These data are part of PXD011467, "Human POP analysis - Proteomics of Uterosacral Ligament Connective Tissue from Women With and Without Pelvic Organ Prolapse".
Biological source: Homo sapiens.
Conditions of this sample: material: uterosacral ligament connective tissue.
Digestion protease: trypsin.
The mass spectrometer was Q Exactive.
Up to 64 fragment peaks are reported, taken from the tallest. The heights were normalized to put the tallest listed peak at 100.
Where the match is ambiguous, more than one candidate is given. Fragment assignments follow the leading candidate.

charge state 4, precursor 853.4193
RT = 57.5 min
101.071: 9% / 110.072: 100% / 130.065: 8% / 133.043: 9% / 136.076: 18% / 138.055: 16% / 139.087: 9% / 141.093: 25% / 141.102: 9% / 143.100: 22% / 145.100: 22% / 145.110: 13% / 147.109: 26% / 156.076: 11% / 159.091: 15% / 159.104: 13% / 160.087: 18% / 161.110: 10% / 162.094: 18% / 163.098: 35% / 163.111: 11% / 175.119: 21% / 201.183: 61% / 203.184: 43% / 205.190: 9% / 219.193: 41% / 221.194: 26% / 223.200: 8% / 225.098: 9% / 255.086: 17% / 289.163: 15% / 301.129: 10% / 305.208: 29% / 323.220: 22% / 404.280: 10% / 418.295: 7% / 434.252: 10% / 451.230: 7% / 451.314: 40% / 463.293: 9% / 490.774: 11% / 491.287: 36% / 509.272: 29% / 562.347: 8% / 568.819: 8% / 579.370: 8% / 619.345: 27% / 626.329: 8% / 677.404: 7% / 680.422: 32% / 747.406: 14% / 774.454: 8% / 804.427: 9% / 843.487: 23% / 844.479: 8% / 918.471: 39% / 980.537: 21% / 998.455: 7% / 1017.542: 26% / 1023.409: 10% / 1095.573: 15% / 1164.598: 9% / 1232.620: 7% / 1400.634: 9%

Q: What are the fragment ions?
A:
mz,ion
110.072,H immonium
451.314,y1
918.471,b5
491.287,b1
680.422,y3
305.208,tag ion
619.345,b2
1017.542,b6
843.487,y4
980.537,y5
136.076,Y immonium
159.091,W immonium
1095.573,y6
747.406,b3
490.774,y5++
463.293,a1
133.043,C(cam) immonium
804.427,b4
1164.598,b7
101.071,Q immonium
579.370,y2
562.347,y2-NH3
451.230,int. HEAL
1232.620,y7

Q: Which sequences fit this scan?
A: [iTRAQ8plex]-WQQGNVFSC[Carbamidomethyl]SVMHEALHN[Deamidated]HYTQK[iTRAQ8plex] (0.98)

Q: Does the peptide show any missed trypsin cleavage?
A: No, none.